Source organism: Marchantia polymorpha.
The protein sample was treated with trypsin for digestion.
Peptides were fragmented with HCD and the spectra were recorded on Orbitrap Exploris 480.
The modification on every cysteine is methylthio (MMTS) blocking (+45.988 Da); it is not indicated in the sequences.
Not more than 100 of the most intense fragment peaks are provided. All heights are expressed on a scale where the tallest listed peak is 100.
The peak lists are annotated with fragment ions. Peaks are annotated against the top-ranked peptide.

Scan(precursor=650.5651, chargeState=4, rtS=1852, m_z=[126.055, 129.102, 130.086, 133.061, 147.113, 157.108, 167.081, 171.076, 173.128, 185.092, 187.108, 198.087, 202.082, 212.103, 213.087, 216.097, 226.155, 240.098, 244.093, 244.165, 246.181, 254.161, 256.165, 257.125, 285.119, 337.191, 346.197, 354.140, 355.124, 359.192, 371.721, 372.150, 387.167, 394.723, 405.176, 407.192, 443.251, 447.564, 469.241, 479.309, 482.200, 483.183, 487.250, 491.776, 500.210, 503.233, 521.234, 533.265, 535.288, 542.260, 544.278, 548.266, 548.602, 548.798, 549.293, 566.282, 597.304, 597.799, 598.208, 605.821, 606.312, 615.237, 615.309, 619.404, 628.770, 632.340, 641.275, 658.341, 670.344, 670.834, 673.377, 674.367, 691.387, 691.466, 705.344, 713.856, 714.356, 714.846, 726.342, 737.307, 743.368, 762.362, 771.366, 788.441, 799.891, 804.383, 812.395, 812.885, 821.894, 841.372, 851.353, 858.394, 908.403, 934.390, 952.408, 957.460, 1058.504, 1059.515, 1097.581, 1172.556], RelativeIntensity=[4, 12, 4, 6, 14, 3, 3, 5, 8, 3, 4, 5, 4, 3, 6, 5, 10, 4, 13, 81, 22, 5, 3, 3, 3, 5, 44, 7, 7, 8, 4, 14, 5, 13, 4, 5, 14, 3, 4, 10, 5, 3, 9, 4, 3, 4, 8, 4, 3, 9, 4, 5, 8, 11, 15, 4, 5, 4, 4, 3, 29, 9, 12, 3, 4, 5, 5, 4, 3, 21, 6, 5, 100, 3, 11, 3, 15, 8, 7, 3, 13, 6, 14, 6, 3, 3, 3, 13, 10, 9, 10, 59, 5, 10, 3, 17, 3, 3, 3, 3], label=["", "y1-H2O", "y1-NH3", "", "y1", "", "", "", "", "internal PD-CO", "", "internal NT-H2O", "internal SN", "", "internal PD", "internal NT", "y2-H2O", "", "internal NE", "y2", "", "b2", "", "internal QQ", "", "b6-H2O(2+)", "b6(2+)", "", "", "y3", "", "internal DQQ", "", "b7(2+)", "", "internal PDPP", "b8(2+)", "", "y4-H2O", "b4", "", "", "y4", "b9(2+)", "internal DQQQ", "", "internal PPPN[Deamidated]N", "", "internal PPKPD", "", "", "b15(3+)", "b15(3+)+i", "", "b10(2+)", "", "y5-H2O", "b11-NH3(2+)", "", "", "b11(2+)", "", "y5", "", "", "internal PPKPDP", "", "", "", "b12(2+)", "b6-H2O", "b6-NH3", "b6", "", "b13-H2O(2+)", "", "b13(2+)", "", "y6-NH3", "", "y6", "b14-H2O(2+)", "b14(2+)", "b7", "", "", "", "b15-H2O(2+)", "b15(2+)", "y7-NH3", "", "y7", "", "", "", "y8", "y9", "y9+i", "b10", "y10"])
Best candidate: RPPKPDPPPN[Deamidated]NESNTVDQQQDPK
How sure: 60%
Other possibilities: RPPKPDPPPNN[Deamidated]ESNTVDQQQDPK, probability 40%
These differ only in where the modification sits.
Measured neutral mass: 2598.231 Da